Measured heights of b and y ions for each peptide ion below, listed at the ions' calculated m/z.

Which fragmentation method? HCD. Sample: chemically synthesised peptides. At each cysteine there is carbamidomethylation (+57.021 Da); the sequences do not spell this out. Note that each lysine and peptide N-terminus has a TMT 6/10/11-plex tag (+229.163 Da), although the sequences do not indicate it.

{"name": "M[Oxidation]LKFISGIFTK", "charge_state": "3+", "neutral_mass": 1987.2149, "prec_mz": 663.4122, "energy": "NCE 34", "peakList": [[376.276, 56.0, "y1"], [377.206, 7.0, "b1"], [424.277, 11.0, "b3²⁺"], [477.323, 63.0, "y2"], [490.290, 6.0, "b2"], [497.810, 21.0, "y7²⁺"], [554.354, 20.0, "b5²⁺"], [597.870, 16.0, "b6²⁺"], [624.392, 90.0, "y3"], [626.380, 23.0, "b7²⁺"], [682.922, 12.0, "b8²⁺"], [737.476, 18.0, "y4"], [749.974, 22.0, "y9²⁺"], [756.457, 9.0, "b9²⁺"], [794.497, 50.0, "y5"], [806.516, 35.0, "y10²⁺"], [881.529, 100.0, "y6"], [994.613, 27.0, "y7"], [1141.682, 27.0, "y8"]]}

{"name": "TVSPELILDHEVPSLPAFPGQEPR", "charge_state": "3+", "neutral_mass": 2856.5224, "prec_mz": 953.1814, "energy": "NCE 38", "peakList": [[175.119, 5.0, "y1"], [272.172, 39.0, "y2"], [331.218, 12.0, "b1"], [430.286, 16.0, "b2"], [517.318, 28.0, "b3"], [667.880, 39.0, "b10²⁺"], [683.347, 16.0, "y6"], [732.401, 64.0, "b11²⁺"], [743.414, 50.0, "b5"], [781.935, 15.0, "b12²⁺"], [830.416, 5.0, "y7"], [856.498, 60.0, "b6"], [901.453, 4.0, "y8"], [969.582, 34.0, "b7"], [998.505, 41.0, "y9"], [1082.666, 16.0, "b8"], [1111.589, 4.0, "y10"], [1197.693, 63.0, "b9"], [1295.674, 100.0, "y12"], [1394.743, 15.0, "y13"], [1523.785, 6.0, "y14"]]}

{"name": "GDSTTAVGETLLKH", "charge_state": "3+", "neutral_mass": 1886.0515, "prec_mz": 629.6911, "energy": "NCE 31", "peakList": [[156.077, 100.0, "y1"], [257.171, 7.0, "y2²⁺"], [313.713, 11.0, "y3²⁺"], [370.255, 12.0, "y4²⁺"], [402.219, 5.0, "b2"], [420.779, 15.0, "y5²⁺"], [485.300, 3.0, "y6²⁺"], [513.335, 47.0, "y2"], [513.811, 13.0, "y7²⁺"], [563.345, 8.0, "y8²⁺"], [590.298, 7.0, "b4"], [626.419, 34.0, "y3"], [691.346, 17.0, "b5"], [739.503, 17.0, "y4"], [762.383, 63.0, "b6"], [840.550, 16.0, "y5"], [861.452, 28.0, "b7"], [866.498, 56.0, "b13²⁺"], [918.473, 12.0, "b8"], [969.593, 4.0, "y6"], [1026.615, 20.0, "y7"], [1047.516, 13.0, "b9"], [1125.683, 3.0, "y8"], [1148.563, 8.0, "b10"], [1261.647, 6.0, "b11"]]}

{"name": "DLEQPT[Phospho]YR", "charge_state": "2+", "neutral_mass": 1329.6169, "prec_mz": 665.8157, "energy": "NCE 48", "peakList": [[175.119, 95.0, "y1"], [338.182, 28.0, "y2"], [345.197, 100.0, "b1"], [458.281, 84.0, "b2"], [587.324, 77.0, "b3"], [715.382, 22.0, "b4"], [986.434, 2.0, "y7"]]}

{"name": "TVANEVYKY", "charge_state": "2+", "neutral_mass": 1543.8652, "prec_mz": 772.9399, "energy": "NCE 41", "peakList": [[331.218, 99.0, "b1"], [430.286, 61.0, "b2"], [501.323, 45.0, "b3"], [539.339, 53.0, "y2"], [615.366, 52.0, "b4"], [682.403, 4.0, "b8²⁺"], [702.402, 45.0, "y3"], [744.409, 100.0, "b5"], [801.471, 18.0, "y4"], [843.477, 36.0, "b6"], [930.513, 7.0, "y5"], [1006.541, 13.0, "b7"], [1044.556, 9.0, "y6"], [1115.593, 9.0, "y7"], [1214.662, 5.0, "y8"]]}

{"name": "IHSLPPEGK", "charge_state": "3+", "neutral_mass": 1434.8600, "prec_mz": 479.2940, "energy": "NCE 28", "peakList": [[240.660, 1.0, "b2²⁺"], [284.176, 5.0, "b3²⁺"], [330.200, 16.0, "y4²⁺"], [340.718, 6.0, "b4²⁺"], [343.254, 2.0, "b1"], [378.726, 100.0, "y5²⁺"], [389.245, 2.0, "b5²⁺"], [433.297, 5.0, "y2"], [478.784, 3.0, "y7²⁺"], [480.313, 3.0, "b2"], [562.340, 4.0, "y3"], [567.345, 12.0, "b3"], [659.393, 18.0, "y4"], [680.429, 25.0, "b4"], [756.445, 6.0, "y5"]]}

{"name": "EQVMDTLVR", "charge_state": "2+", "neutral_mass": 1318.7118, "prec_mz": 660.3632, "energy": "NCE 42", "peakList": [[175.119, 100.0, "y1"], [274.187, 10.0, "y2"], [359.213, 40.0, "b1"], [387.271, 9.0, "y3"], [487.271, 57.0, "b2"], [488.319, 79.0, "y4"], [586.340, 57.0, "b3"], [603.346, 6.0, "y5"], [717.380, 18.0, "b4"], [734.387, 10.0, "y6"], [832.407, 70.0, "b5"], [933.455, 30.0, "b6"], [961.514, 9.0, "y8"], [1046.539, 6.0, "b7"]]}

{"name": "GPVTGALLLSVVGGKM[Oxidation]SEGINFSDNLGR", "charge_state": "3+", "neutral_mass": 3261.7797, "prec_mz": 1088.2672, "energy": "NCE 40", "peakList": [[175.119, 24.0, "y1"], [232.140, 9.0, "y2"], [287.192, 34.0, "b1"], [345.224, 6.0, "y3"], [384.244, 7.0, "b2"], [459.267, 100.0, "y4"], [483.313, 31.0, "b3"], [574.294, 10.0, "y5"], [584.361, 23.0, "b4"], [641.382, 28.0, "b5"], [661.326, 11.0, "y6"], [712.419, 79.0, "b6"], [808.395, 11.0, "y7"], [825.503, 95.0, "b7"], [904.574, 12.0, "b15²⁺"], [922.438, 15.0, "y8"], [938.587, 66.0, "b8"], [1035.522, 6.0, "y9"], [1051.671, 33.0, "b9"], [1092.543, 29.0, "y10"], [1138.703, 23.0, "b10"], [1221.586, 15.0, "y11"], [1237.772, 5.0, "b11"], [1308.618, 16.0, "y12"], [1336.840, 7.0, "b12"], [1393.862, 3.0, "b13"]]}

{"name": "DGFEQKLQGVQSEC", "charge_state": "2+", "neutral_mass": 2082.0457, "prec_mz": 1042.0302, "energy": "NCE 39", "peakList": [[179.048, 76.0, "y1"], [308.091, 5.0, "y2"], [345.197, 100.0, "b1"], [395.123, 3.0, "y3"], [402.219, 34.0, "b2"], [523.182, 2.0, "y4"], [549.287, 29.0, "b3"], [638.869, 28.0, "b7²⁺"], [678.330, 39.0, "b4"], [702.898, 42.0, "b8²⁺"], [731.409, 52.0, "b9²⁺"], [780.943, 17.0, "b10²⁺"], [806.388, 29.0, "b5"], [844.972, 15.0, "b11²⁺"], [888.488, 4.0, "b12²⁺"], [953.010, 4.0, "b13²⁺"], [1163.646, 10.0, "b6"], [1276.730, 5.0, "b7"], [1404.789, 3.0, "b8"], [1461.810, 1.0, "b9"]]}

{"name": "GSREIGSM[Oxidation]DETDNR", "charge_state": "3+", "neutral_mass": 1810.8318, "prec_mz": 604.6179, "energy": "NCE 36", "peakList": [[175.119, 10.0, "y1"], [265.666, 4.0, "b3²⁺"], [287.192, 2.0, "b1"], [289.162, 100.0, "y2"], [330.187, 4.0, "b4²⁺"], [374.224, 1.0, "b2"], [386.729, 2.0, "b5²⁺"], [404.189, 3.0, "y3"], [415.240, 2.0, "b6²⁺"], [458.756, 3.0, "b7²⁺"], [505.237, 7.0, "y4"], [532.274, 1.0, "b8²⁺"], [589.787, 11.0, "b9²⁺"], [634.279, 14.0, "y5"], [654.309, 4.0, "b10²⁺"], [704.832, 2.0, "b11²⁺"], [749.306, 8.0, "y6"], [762.346, 28.0, "b12²⁺"], [819.367, 2.0, "b13²⁺"], [1040.395, 2.0, "y9"]]}

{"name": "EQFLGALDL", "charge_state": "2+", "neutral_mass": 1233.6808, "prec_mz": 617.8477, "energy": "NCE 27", "peakList": [[132.102, 9.0, "y1"], [247.129, 43.0, "y2"], [359.213, 1.0, "b1"], [360.213, 12.0, "y3"], [487.271, 6.0, "b2"], [488.271, 2.0, "y5"], [601.356, 2.0, "y6"], [634.340, 23.0, "b3"], [747.424, 36.0, "b4"], [748.424, 10.0, "y7"], [804.445, 52.0, "b5"], [875.482, 100.0, "b6"], [876.483, 33.0, "y8"], [988.567, 38.0, "b7"], [1103.593, 18.0, "b8"]]}

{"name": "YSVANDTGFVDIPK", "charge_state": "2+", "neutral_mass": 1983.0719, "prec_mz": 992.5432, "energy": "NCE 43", "peakList": [[376.276, 26.0, "y1"], [393.234, 30.0, "b1"], [473.328, 100.0, "y2"], [480.266, 46.0, "b2"], [579.334, 24.0, "b3"], [586.413, 15.0, "y3"], [650.371, 15.0, "b4"], [701.440, 4.0, "y4"], [764.414, 7.0, "b5"], [800.508, 2.0, "y5"], [879.441, 18.0, "b6"], [980.489, 3.0, "b7"], [1037.510, 8.0, "b8"], [1184.578, 4.0, "b9"], [1398.674, 7.0, "b11"]]}

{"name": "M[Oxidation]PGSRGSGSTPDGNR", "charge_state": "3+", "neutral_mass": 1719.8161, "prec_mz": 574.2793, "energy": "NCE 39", "peakList": [[175.119, 20.0, "y1"], [279.635, 8.0, "y5²⁺"], [289.162, 1.0, "y2"], [330.159, 2.0, "y6²⁺"], [346.183, 100.0, "y3"], [377.206, 9.0, "b1"], [387.710, 1.0, "b5²⁺"], [461.210, 3.0, "y4"], [531.280, 2.0, "b3"], [531.764, 1.0, "b9²⁺"], [552.263, 6.0, "y11²⁺"], [558.263, 24.0, "y5"], [582.287, 6.0, "b10²⁺"], [595.779, 1.0, "y12²⁺"], [618.312, 1.0, "b4"], [624.290, 1.0, "y13²⁺"], [659.311, 4.0, "y6"], [672.816, 38.0, "y14²⁺"], [688.327, 12.0, "b12²⁺"], [716.838, 3.0, "b13²⁺"], [746.343, 4.0, "y7"], [773.859, 2.0, "b14²⁺"], [803.364, 5.0, "y8"], [890.396, 2.0, "y9"], [947.418, 6.0, "y10"]]}

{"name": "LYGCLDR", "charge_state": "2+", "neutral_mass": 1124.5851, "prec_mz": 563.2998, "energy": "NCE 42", "peakList": [[175.119, 100.0, "y1"], [290.146, 5.0, "y2"], [343.254, 29.0, "b1"], [403.230, 3.0, "y3"], [506.318, 17.0, "b2"], [620.282, 9.0, "y5"], [723.370, 28.0, "b4"], [783.345, 19.0, "y6"], [836.454, 3.0, "b5"], [951.481, 15.0, "b6"]]}